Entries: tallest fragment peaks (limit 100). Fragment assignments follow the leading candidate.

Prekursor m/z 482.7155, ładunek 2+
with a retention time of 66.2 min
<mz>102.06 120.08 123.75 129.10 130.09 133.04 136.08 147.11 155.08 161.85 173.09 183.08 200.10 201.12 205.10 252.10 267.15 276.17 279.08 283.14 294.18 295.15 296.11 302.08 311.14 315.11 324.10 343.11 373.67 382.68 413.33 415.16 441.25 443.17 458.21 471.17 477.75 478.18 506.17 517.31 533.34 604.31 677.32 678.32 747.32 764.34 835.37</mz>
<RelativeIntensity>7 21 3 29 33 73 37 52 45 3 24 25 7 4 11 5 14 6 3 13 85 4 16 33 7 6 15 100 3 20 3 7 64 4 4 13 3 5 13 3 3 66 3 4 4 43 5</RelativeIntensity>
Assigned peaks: 343.11 is b3-H2O; 294.18 is y2; 133.04 is immonium C(cam); 604.31 is y4; 441.25 is y3; 147.11 is y1; 764.34 is y5; 136.08 is immonium Y; 130.09 is y1-NH3; 129.10 is y1-H2O; 183.08 is b2-H2O; 173.09 is a2; 120.08 is immonium F; 382.68 is y5^2+; 296.11 is internal C[Carbamidomethyl]Y-CO; 324.10 is internal C[Carbamidomethyl]Y; 267.15 is internal FF-CO; 506.17 is b4-H2O; 471.17 is internal C[Carbamidomethyl]YF; 283.14 is internal YF-CO; 311.14 is internal YF; 102.06 is a1; 276.17 is y2-H2O; 458.21 is internal YFF; 295.15 is internal FF; 747.32 is y5-NH3
Top candidate: EAC[Carbamidomethyl]YFFK [firm]
Error: +0.4 ppm; Bonds covered: 5 of 6; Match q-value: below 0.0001; From protein: Methionine--tRNA ligase (metG, A0A3Q8C8S7); Taxon: Liquorilactobacillus hordei; Order not shown by the fragments: E1-A2

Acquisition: Cultures TCA-precipitated, acetone washed, urea lysis with glass-bead disruption, DTT reduction, chloroacetamide alkylation, trypsin digestion, C18 desalting; nanoLC C18 120 min gradient on Q Exactive HF, data-dependent HCD, label-free. Digested with trypsin. Spectra from Q Exactive HF, fragmentation method HCD.